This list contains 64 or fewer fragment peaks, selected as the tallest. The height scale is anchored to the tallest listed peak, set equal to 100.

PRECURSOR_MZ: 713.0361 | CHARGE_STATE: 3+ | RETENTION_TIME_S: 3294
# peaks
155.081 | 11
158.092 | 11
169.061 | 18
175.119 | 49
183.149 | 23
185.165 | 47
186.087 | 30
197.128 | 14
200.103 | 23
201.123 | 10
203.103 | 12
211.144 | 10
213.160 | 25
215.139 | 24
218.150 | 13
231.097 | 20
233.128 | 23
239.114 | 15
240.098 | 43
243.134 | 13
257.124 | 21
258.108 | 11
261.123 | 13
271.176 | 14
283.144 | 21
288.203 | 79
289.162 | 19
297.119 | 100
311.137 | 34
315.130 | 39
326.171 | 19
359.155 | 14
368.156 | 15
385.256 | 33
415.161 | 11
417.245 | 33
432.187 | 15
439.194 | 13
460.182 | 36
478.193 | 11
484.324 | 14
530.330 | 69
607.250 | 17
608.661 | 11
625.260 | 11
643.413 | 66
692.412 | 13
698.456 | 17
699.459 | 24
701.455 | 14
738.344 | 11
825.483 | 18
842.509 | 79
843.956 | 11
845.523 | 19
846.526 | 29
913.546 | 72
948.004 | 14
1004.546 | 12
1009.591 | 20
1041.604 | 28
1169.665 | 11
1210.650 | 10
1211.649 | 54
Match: EGQYFLTEQQAQAILELR [0.99]
Mods: none
Chemical formula: C95H149N25O31
Error: +0.6 ppm
Cleavages seen: 13 of 17
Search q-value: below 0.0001
Protein: DNA gyrase subunit A (gyrA, B6EN41)
Protein positions: 450-467
Species: Aliivibrio salmonicida
Observed mass: 2136.086 Da
Order not fixed by the main ion series: E1-Q3, T7-E8, Q12-A13
Peak assignments: 175.119 = y1, 288.203 = y2, 417.245 = y3, 530.330 = y4, 643.413 = y5, 842.509 = y7, 913.546 = y8, 1041.604 = y9, 1169.665 = y10, 315.130 = b3, 478.193 = b4, 625.260 = b5, 738.344 = b6, 158.092 = y1-NH3, 271.176 = y2-NH3, 825.483 = y7-NH3, 169.061 = b2-H2O, 297.119 = b3-H2O, 460.182 = b4-H2O, 607.250 = b5-H2O, 186.087 = internal GQ, 197.128 = internal LT-H2O, 200.103 = internal QA, 203.103 = internal TE-CO, 215.139 = internal LT, 231.097 = internal TE, 240.098 = internal EQ-H2O, 243.134 = internal LE, 257.124 = internal QQ, 258.108 = internal EQ, 283.144 = internal YF-CO, 311.137 = internal YF, 359.155 = internal TEQ, 439.194 = internal QYF

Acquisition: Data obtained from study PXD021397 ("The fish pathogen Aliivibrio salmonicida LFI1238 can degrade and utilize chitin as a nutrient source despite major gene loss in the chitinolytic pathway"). Biological source: Aliivibrio salmonicida LFI1238. Proteins were proteolysed with trypsin. Acquisition details: instrument Q Exactive, fragmentation HCD.